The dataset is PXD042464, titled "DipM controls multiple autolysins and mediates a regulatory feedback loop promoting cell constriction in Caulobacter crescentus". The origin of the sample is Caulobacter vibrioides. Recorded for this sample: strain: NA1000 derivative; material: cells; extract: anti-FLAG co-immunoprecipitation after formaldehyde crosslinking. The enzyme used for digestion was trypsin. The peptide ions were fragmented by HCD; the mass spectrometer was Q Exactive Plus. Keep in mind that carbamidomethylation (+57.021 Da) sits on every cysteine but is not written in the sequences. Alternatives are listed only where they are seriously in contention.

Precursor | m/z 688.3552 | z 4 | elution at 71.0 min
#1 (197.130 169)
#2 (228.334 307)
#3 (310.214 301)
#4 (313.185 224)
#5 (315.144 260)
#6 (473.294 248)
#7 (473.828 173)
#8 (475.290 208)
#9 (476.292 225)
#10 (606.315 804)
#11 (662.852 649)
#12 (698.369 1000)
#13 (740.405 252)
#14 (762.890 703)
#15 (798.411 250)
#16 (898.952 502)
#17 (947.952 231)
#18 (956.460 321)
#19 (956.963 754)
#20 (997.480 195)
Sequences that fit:
- IAQWQLVDSNAEALSFFELDAARR (90%)
Chemical formula: C123H188N34O38
Calculated monoisotopic mass: 2749.3824 Da
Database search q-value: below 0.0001
Protein match: Soluble lytic murein transglycosylase SdpA (sdpA, A0A0H3C7P1)
Organism: Caulobacter vibrioides
Precursor neutral mass: 2749.392 Da
Residues the ladder does not order: I1-Q3, W4-L6, S9-N10, S15-D20, A21-R24
Fragment ions:
#1 (197.130 169) (?)
#2 (228.334 307) (?)
#3 (310.214 301) (?)
#4 (313.185 224) (b3)
#5 (315.144 260) (internal QW)
#6 (473.294 248) (y4)
#7 (473.828 173) (?)
#8 (475.290 208) (?)
#9 (476.292 225) (?)
#10 (606.315 804) (y10²⁺)
#11 (662.852 649) (y11²⁺)
#12 (698.369 1000) (y12²⁺)
#13 (740.405 252) (b6)
#14 (762.890 703) (y13²⁺)
#15 (798.411 250) (y14²⁺)
#16 (898.952 502) (y16²⁺)
#17 (947.952 231) (y17-NH3²⁺)
#18 (956.460 321) (y17²⁺)
#19 (956.963 754) (?)
#20 (997.480 195) (y18-NH3²⁺)